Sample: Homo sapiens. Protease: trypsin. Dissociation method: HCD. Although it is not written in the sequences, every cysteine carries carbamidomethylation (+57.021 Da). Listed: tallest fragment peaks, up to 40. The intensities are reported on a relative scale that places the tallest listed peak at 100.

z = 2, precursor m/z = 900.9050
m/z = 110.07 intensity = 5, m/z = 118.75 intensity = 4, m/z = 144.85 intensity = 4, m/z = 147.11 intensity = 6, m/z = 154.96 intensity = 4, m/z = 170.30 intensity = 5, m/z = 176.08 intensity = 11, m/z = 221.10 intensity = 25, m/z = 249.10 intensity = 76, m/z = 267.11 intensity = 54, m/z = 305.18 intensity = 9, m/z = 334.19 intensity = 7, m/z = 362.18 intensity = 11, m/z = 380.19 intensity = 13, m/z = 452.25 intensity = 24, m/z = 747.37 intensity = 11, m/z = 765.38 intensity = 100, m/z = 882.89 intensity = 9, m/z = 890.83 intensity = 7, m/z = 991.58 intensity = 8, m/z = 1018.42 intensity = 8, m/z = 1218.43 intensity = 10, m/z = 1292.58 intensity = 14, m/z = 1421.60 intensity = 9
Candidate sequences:
  EHIEGGGGPSDPSEFGTK (90%)
Modifications: none; Elemental formula: C76H113N21O30; Matched intensity: 77%
Fragment annotation: y7 = 765.38, b2-18 = 249.10, b2 = 267.11, y4 = 452.25, y14 = 1292.58, b3 = 380.19, b3-18 = 362.18, y7-18 = 747.37, y3 = 305.18, b11-18 = 1018.42, y1 = 147.11, imm. H = 110.07